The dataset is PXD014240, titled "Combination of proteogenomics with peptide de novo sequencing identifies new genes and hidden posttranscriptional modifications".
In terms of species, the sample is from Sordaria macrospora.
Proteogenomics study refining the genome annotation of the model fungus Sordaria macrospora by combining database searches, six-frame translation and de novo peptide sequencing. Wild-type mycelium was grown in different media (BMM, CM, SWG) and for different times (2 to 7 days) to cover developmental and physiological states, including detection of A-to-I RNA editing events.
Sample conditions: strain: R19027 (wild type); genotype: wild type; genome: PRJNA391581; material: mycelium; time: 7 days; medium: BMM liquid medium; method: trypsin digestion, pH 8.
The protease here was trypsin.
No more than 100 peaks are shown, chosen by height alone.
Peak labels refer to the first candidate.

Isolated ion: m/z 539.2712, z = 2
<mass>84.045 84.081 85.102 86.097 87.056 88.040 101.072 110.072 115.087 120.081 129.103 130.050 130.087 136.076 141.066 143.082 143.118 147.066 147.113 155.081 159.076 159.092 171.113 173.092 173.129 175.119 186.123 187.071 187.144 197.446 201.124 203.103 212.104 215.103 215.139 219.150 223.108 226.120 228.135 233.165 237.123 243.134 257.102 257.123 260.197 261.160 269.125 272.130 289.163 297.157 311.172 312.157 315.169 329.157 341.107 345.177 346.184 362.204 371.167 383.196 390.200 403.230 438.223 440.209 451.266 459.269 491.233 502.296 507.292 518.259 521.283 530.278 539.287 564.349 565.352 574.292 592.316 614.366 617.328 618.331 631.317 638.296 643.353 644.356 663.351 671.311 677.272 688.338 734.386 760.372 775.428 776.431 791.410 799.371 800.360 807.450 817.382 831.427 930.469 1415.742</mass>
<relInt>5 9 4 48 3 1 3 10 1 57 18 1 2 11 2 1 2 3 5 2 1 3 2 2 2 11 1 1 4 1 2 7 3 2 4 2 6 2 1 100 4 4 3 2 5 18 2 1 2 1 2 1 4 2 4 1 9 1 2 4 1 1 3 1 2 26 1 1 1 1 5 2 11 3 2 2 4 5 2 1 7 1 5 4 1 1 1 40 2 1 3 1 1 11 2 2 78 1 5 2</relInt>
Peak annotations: 175.119 y1 +R | 289.163 y2 +N | 346.184 y3 +G | 459.269 y4 +L | 574.292 y5 +D | 631.317 y6 +G | 688.338 y7 +G | 817.382 y8 +E | 930.469 y9 +I | 261.160 b2 +FI | 390.200 b3 +E | 329.157 y3-NH3 | 671.311 y7-NH3 | 799.371 y8-H2O | 800.360 y8-NH3 | 233.165 a2 | 362.204 a3 | 143.118 int LG-CO | 159.076 int EG-CO | 171.113 int LG | 187.071 int EG | 215.139 int IE-CO | 243.134 int IE | 84.045 imm. E-H2O | 86.097 imm. L/I | 87.056 imm. N | 88.040 imm. D | 120.081 imm. F
What it could be:
- FIEGGDLGNR [0.99]
Chemical formula: C46H72N14O16; Matched intensity: 67%; Bond coverage: 9 of 9; From protein: 60S ribosomal protein L7 (SMACR_02108, A0A8S8ZG88); Location: 227-236; Taxon: Sordaria macrospora; Neutral mass: 1076.528 Da